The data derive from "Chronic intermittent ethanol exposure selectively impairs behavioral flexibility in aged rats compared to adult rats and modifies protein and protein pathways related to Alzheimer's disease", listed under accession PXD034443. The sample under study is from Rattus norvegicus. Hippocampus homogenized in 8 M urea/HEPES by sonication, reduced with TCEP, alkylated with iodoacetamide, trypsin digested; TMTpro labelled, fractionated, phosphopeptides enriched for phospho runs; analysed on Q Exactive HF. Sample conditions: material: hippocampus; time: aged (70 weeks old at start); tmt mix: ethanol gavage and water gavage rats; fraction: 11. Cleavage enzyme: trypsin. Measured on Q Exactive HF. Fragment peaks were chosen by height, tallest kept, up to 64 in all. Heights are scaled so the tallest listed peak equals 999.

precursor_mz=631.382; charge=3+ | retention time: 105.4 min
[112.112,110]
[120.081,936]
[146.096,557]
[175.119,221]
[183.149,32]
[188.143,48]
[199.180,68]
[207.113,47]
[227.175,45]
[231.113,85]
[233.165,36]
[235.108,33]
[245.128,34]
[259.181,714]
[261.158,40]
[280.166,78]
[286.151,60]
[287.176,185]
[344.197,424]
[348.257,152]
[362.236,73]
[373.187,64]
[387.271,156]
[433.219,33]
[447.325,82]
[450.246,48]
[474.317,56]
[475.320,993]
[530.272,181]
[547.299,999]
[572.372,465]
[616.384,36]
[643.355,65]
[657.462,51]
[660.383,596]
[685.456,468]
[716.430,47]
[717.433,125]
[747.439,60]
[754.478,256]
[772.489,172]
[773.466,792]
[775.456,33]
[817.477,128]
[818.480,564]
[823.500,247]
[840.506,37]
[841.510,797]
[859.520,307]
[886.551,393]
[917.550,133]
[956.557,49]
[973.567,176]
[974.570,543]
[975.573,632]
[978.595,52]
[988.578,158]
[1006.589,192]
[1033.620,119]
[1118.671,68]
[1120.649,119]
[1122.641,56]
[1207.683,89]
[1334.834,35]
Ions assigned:
m/z 120.081: imm. F
m/z 175.119: y1
m/z 199.180: internal-LI-28
m/z 207.113: internal-SF-28
m/z 227.175: internal-LI
m/z 233.165: internal-FL-28
m/z 235.108: internal-SF
m/z 245.128: internal-PF
m/z 261.158: internal-FL
m/z 286.151: y2-17
m/z 362.236: b1
m/z 373.187: internal-PFQ
m/z 433.219: y3-17
m/z 447.325: a2
m/z 450.246: y3
m/z 475.320: b2
m/z 530.272: y4-17
m/z 547.299: y4
m/z 572.372: b3
m/z 643.355: y5-17
m/z 657.462: a4
m/z 660.383: y5
m/z 685.456: b4
m/z 754.478: b5-18
m/z 772.489: b5
m/z 773.466: y6
m/z 841.510: b6-18
m/z 859.520: b6
m/z 886.551: y7
m/z 978.595: a7
m/z 988.578: b7-18
m/z 1006.589: b7
m/z 1033.620: y8
m/z 1120.649: y9
m/z 1207.683: y10
Assignment: (tmtpro)-GLPLSSFLILPFQR
Confidence: 99%
Not ruled out: none
Modifications: a TMTpro tag on the N-terminus; Formula: C85[13C]7H147N19[15N]2O21; Monoisotopic mass: 1891.1256 Da; Backbone bonds with an ion: 12 of 13